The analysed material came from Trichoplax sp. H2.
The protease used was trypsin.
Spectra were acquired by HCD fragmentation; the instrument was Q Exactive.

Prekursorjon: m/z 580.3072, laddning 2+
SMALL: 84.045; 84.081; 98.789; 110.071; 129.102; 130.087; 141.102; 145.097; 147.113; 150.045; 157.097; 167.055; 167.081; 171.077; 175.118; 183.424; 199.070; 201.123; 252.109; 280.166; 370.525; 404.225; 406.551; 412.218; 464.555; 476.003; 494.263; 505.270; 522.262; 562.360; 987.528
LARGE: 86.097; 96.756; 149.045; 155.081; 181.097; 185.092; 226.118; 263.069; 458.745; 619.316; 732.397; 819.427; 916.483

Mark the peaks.
- y1, 175.118
- y4, 404.225
- y5, 505.270
- y6, 619.316
- y7, 732.397
- y8, 819.427
- y9, 916.483
- y9^2+, 458.745
- y10, 987.528
- y10^2+, 494.263
- b2-18, 155.081
- b3-18, 226.118
- a2, 145.097
- internal PS-28, 157.097
- internal PS-18, 167.081
- internal PS, 185.092
- internal SL, 201.123
- internal PSLN, 412.218
- imm. L/I, 86.097

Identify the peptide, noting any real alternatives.
ATAPSLNTTAGR
Assignment confidence: confident
Runners-up: none in contention

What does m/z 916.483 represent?
m/z 916.483 is identified as y9, representing the last 9 residues (PSLNTTAGR), charge 1+.

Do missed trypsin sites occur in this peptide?
No missed sites.

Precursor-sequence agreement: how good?
From the calculated m/z, 580.3069, an error of +0.5 ppm follows.

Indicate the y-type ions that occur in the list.
y1, y4, y5, y6, y7, y8, y9 and y10.